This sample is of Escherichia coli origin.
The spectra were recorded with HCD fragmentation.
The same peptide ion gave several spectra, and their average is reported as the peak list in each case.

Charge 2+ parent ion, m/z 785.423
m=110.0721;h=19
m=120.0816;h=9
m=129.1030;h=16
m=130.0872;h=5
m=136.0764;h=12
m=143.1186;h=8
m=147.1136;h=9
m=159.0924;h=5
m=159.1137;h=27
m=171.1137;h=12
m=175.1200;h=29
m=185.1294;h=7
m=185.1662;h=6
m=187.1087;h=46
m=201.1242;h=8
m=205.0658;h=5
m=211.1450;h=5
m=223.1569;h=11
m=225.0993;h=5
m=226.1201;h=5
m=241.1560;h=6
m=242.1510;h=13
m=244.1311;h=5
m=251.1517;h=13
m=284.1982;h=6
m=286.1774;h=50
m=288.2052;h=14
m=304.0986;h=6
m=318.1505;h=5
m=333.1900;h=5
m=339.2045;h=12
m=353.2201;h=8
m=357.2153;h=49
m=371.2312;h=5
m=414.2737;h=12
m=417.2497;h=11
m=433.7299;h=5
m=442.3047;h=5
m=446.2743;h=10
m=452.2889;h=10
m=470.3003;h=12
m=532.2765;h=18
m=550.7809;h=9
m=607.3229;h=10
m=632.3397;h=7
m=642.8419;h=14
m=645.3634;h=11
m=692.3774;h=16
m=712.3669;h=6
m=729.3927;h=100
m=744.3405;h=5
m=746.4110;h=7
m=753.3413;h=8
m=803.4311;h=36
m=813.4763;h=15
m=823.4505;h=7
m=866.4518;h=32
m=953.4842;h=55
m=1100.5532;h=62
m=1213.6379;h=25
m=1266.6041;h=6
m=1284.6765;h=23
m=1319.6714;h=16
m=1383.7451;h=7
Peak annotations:
y7 729.3927
y10 1100.5532
y9 953.4842
b3 286.1774
b4 357.2153
b2 187.1087
y8 866.4518
y1 175.1200
a2 159.1137
y11 1213.6379
y12 1284.6765
imm. H 110.0721
y13++ 692.3774
y12++ 642.8419
b4-H2O 339.2045
b5 470.3003
internal VA 171.1137
y11++ 607.3229
b5-H2O 452.2889
y4 446.2743
imm. F 120.0816
y10++ 550.7809
internal LS 201.1242
internal VA-CO 143.1186
y13 1383.7451
internal AL 185.1294
y6 632.3397
b8-H2O 823.4505
internal VAL 284.1982
y7-NH3 712.3669
y8++ 433.7299
y3 333.1900
internal SH 225.0993
a5 442.3047
Assignment: SVVALFSHPGELSAR [99%]
Share of listed intensity explained: 70% | Bond coverage: 11 of 14 | Source protein: Protein SopB (sopB, P62558) | Location: 205-219 | Organism: Escherichia coli